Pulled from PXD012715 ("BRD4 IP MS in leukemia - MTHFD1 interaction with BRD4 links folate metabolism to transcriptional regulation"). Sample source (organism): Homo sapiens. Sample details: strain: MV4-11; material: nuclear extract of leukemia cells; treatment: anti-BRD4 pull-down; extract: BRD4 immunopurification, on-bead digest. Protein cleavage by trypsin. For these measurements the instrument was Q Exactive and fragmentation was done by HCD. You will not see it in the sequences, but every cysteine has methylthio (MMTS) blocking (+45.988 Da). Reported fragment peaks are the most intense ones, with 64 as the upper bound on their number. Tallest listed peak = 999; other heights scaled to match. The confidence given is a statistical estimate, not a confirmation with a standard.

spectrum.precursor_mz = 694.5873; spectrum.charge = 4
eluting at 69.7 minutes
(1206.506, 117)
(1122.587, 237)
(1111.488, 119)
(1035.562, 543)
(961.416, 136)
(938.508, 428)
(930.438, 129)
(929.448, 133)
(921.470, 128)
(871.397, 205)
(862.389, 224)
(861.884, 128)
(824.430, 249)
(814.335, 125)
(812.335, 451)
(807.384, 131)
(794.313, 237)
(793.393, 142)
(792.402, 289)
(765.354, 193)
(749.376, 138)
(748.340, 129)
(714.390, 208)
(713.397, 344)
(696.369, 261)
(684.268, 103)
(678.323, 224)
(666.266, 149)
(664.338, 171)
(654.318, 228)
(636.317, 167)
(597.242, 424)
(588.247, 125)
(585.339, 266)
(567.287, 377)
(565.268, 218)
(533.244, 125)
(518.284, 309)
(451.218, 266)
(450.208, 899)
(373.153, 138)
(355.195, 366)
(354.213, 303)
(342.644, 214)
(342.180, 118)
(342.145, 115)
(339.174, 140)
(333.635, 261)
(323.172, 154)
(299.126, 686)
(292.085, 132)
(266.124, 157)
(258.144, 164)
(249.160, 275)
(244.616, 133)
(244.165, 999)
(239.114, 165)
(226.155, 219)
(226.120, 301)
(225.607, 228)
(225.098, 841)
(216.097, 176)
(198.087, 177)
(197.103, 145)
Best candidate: HSPQM(+15.99)SQFQSLTHQSPPQQNVQPK
Conf.: 0.90
PTMs: oxidation on M5; Calculated mass: 2774.3195 Da; Precursor error: +0.2 ppm; Explained intensity: 75%; Source protein: Bromodomain-containing protein 4 (BRD4, O60885); Position in protein: 1069-1092; Species: Homo sapiens; Precursor neutral mass: 2774.320 Da; Cleavage: one end was not made by the enzyme; Residues whose order the peaks leave open: H1-S2, P3-Q4, F8-Q14, P17-Q18, N20-Q22, P23-K24
Annotated peaks: 244.165 y2 | 585.339 y5 | 713.397 y6 | 938.508 y8 | 1035.562 y9 | 518.284 y9++ | 1122.587 y10 | 225.098 b2 | 450.208 b4 | 225.607 b4++ | 597.242 b5 | 299.126 b5++ | 684.268 b6 | 342.644 b6++ | 812.335 b7 | 226.155 y2-H2O | 354.213 y3-H2O | 355.195 y3-NH3 | 696.369 y6-NH3 | 824.430 y7-NH3 | 921.470 y8-NH3 | 533.244 b5-CH4SO | 666.266 b6-H2O | 333.635 b6-H2O++ | 748.340 b7-CH4SO | 794.313 b7-H2O | 861.884 b15-H2O++ | 862.389 b15-NH3++ | 197.103 a2 | 198.087 int(SQ-H2O) | 216.097 int(SQ) | 226.120 int(PQ) | 239.114 int(TH) | 266.124 int(HQ) | 323.172 int(PPQ) | 373.153 int(PQM(+15.99)) | 565.268 int(PPQQN) | 567.287 int(PQQNV) | 588.247 int(PQM(+15.99)SQ) | 664.338 int(PPQQNV)